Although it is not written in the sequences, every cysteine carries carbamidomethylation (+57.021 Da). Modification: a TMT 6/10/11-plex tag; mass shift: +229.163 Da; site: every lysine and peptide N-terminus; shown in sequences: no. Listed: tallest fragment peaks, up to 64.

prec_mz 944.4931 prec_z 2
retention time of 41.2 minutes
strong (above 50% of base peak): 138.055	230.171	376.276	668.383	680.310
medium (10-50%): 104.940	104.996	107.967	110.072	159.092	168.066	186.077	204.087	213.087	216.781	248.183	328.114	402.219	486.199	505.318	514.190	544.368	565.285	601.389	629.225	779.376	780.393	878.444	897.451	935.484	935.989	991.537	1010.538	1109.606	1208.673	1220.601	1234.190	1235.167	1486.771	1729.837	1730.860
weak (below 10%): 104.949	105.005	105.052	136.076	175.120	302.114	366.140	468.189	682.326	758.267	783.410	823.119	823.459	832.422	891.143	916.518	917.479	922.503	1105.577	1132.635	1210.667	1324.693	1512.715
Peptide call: GDYDVVINDYEK
Confidence in the match: 99%
PTMs: only the fixed ones; Formula: C79[13C]8H132N16[15N]2O28; Theoretical neutral mass: 1886.9668 Da; Backbone bonds with an ion: 10 of 11; Protein's organism: Rattus norvegicus; Order not fixed by the main ion series: G1-D2
What each peak is:
m/z 136.076: imm. Y
m/z 230.171: intact tag
m/z 376.276: y1
m/z 402.219: b2
m/z 505.318: y2
m/z 565.285: b3
m/z 668.383: y3
m/z 680.310: b4
m/z 779.376: b5
m/z 783.410: y4
m/z 878.444: b6
m/z 897.451: y5
m/z 935.484: parent-H2O++
m/z 935.989: parent-NH3++
m/z 991.537: b7
m/z 1010.538: y6
m/z 1105.577: b8
m/z 1109.606: y7
m/z 1208.673: y8
m/z 1220.601: b9
m/z 1486.771: y10
m/z 1512.715: b11

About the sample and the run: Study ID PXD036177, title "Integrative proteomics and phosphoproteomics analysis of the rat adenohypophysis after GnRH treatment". Species sampled: Rattus norvegicus. Sample conditions: material: adenohypophysis; multiplexed conditions: negative control and GnRH (gonadorelin) treated. Cleavage enzyme: trypsin. Which instrument and fragmentation? Q Exactive HF and HCD.